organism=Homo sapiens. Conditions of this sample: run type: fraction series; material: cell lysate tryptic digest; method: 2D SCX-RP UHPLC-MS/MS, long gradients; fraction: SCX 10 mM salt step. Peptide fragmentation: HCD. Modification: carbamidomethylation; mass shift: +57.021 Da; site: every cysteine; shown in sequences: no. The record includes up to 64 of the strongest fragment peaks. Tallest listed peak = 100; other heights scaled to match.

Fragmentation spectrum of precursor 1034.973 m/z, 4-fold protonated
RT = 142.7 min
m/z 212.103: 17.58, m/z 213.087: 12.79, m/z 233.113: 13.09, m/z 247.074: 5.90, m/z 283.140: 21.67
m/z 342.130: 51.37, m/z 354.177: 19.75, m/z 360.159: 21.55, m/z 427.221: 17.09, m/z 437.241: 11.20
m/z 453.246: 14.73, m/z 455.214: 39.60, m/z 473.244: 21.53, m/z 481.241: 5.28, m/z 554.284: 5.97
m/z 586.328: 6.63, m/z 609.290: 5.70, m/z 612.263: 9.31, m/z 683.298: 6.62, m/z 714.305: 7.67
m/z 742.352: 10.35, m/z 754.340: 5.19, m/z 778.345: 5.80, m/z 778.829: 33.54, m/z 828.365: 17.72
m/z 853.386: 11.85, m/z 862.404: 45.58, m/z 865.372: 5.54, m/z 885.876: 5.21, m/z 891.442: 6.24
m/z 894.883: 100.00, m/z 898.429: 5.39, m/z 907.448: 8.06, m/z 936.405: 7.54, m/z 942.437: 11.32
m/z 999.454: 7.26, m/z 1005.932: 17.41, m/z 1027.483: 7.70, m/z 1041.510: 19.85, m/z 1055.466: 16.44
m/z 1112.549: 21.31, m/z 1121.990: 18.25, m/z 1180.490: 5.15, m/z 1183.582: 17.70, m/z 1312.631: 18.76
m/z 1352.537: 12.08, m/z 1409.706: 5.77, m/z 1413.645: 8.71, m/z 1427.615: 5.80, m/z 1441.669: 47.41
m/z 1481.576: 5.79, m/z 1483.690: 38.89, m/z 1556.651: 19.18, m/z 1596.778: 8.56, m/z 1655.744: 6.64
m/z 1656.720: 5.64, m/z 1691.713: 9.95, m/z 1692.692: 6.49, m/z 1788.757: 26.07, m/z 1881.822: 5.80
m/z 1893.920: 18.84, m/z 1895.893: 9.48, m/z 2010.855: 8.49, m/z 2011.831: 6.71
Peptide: LGLGIDEDEVAAEEPNAAVPDEIPPLEGDEDASRMEEVD as its M+1 isotope
Posterior probability: 90%
Mods: none; Theoretical neutral mass: 4134.8587 Da; Intensity explained: 53%; Taxon: Homo sapiens; Precursor neutral mass: 4135.863 Da (M+1 peak)
Assigned peaks: 894.88 = y16++, 342.13 = internal-PDE, 1441.67 = b14, 455.21 = internal-PDEI, 1788.76 = y16, 283.14 = internal-PNA, 1112.55 = b11, 1041.51 = b10, 354.18 = internal-PNAA, 1893.92 = b19, 1312.63 = b13, 1121.99 = y20++, 1183.58 = b12, 453.25 = internal-PNAAV, 233.11 = y2, 1352.54 = y12, 942.44 = b9, 437.24 = internal-EIPP, 1691.71 = y15, 936.41 = y8, 778.35 = y6, 1481.58 = y13, 609.29 = internal-PPLEGD, 865.37 = y7, 885.88 = y16-H2O++, 1180.49 = y10